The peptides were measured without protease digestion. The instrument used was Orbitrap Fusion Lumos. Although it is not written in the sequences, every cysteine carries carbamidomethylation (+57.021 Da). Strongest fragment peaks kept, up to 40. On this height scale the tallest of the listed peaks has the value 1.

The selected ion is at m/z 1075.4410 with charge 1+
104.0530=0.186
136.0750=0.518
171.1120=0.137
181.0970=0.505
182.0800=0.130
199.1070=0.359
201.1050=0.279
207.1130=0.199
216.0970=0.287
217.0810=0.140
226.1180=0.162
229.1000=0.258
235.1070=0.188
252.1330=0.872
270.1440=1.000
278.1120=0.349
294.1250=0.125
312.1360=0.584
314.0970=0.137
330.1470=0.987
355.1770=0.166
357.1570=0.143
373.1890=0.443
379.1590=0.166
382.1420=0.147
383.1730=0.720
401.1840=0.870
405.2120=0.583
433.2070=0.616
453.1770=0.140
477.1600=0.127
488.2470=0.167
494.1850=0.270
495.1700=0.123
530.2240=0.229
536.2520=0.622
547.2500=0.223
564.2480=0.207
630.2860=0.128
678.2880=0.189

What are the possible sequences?
1. MPTAYNTDY (secure, 99%)

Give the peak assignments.
182.0800 (y1), 229.1000 (b2), 330.1470 (b3), 401.1840 (b4), 564.2480 (b5), 678.2880 (b6), 494.1850 (y4-H2O), 495.1700 (y4-NH3), 383.1730 (b4-H2O), 201.1050 (a2), 373.1890 (a4), 536.2520 (a5), 252.1330 (internal-PTA-H2O), 270.1440 (internal-PTA), 379.1590 (internal-YNT), 433.2070 (internal-PTAY), 547.2500 (internal-PTAYN), 104.0530 (M immonium), 136.0750 (Y immonium)

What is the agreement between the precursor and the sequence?
Compared with the calculated m/z (1075.4401), the error amounts to +0.8 ppm.

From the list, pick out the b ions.
b2, b3, b4, b5 and b6.